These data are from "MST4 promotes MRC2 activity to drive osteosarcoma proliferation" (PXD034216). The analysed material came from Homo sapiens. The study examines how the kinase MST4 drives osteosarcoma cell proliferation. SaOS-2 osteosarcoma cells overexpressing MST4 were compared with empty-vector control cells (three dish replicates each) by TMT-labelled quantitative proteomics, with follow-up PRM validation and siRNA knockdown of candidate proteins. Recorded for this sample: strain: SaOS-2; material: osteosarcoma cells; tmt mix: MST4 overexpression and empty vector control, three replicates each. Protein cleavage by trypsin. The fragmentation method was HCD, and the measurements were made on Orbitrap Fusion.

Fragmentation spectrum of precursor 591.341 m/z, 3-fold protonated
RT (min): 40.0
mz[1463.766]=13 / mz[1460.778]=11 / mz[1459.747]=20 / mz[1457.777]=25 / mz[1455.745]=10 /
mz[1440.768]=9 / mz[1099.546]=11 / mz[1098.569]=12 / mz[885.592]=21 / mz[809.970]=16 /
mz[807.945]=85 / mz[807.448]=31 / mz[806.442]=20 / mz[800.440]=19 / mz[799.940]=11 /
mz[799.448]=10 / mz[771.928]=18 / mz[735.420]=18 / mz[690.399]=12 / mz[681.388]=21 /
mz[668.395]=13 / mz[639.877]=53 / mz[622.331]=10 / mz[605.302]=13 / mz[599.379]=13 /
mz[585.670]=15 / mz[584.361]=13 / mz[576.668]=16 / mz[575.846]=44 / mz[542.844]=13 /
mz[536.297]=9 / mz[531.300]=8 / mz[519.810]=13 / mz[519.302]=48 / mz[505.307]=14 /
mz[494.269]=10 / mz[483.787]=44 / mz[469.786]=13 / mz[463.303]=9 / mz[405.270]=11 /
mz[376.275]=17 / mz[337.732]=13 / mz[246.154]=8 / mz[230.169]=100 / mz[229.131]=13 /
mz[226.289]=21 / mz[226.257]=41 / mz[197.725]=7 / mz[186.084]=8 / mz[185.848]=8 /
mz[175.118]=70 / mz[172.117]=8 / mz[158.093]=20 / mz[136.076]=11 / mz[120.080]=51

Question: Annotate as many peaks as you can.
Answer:
y1+	175.12
y2+	246.15
y4+	494.27
y5+	622.33
y6+	735.42
y7+	806.44
y9+	1098.57
b2++	337.73
b4++	483.79
b5++	519.30
b6++	575.85
b7++	639.88
b8++	690.40
b10++	799.45
y1-NH3+	158.09
y2-NH3+	229.13
y5-NH3+	605.30
b8-H2O++	681.39
precursor-NH3+++	585.67
immonium F	120.08
immonium Y	136.08
whole tag	230.17

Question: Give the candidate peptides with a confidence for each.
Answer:
  (+229.16)-SK(+229.16)YEALQTFAR	firm, 99%

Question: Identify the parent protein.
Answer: Transcription factor MafG (MAFG, O15525), residues 109 to 119; it is shared, with other genes numbering 1.

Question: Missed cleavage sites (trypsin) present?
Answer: The enzyme failed to cut after K2, giving a count of 1.